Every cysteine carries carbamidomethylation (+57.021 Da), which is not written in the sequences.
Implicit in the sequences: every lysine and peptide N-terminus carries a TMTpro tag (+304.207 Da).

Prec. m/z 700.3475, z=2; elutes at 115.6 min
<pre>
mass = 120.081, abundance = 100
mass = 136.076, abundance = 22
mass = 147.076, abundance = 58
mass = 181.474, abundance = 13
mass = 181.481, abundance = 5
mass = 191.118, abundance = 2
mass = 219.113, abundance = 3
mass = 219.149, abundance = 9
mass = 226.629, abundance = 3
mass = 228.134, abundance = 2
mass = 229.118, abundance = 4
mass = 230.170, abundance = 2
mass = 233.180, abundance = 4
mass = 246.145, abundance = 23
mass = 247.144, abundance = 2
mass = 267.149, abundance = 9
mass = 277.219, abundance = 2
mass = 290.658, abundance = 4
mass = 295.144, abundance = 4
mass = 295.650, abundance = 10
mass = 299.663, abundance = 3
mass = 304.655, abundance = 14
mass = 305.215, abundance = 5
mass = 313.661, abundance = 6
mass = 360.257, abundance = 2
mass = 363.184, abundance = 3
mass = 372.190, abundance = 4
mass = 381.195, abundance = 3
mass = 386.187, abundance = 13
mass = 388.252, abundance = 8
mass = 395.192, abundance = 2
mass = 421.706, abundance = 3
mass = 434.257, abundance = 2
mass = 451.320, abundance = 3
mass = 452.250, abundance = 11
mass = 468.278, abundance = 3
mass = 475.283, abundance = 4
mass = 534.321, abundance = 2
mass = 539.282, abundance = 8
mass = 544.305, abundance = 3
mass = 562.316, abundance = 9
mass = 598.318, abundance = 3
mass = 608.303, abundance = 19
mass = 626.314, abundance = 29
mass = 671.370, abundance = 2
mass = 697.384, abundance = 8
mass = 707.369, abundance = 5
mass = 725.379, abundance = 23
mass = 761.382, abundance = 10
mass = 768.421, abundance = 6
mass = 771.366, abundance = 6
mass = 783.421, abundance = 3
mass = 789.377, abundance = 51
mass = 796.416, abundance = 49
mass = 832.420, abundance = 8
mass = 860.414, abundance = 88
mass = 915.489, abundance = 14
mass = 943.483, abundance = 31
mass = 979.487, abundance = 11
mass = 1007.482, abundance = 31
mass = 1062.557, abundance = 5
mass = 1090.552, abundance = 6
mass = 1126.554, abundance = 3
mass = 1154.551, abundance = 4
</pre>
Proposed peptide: M[Oxidation]SSYAFFVQ
Probability: 99%
Measured neutral mass: 1398.680 Da; Peptide ends: one end was not made by the enzyme
Matched peaks:
imm(F): 120.081
b5: 860.414
y1: 147.076
b4: 789.377
b5-CH4SO: 796.416
b6-CH4SO: 943.483
b6: 1007.482
b3: 626.314
b4-CH4SO: 725.379
y2: 246.145
imm(Y): 136.076
b3-H2O: 608.303
a6: 979.487
b1: 452.250
a4: 761.382
b3-CH4SO: 562.316
internal FV-CO: 219.149
internal FF-CO: 267.149
a5: 832.420
b2: 539.282
b4-H2O: 771.366
b7-CH4SO: 1090.552
cleaved tag: 305.215
internal FF: 295.144
b2-CH4SO: 475.283
b7: 1154.551
y2-NH3: 229.118
a7: 1126.554
internal AF: 219.113
a3: 598.318
internal FV: 247.144
internal AF-CO: 191.118
y2-H2O: 228.134

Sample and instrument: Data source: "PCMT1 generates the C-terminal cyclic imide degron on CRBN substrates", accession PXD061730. The study covers Homo sapiens and Mus musculus. The enzyme used for digestion was trypsin. Precursors were fragmented using HCD; instrument: Orbitrap Eclipse.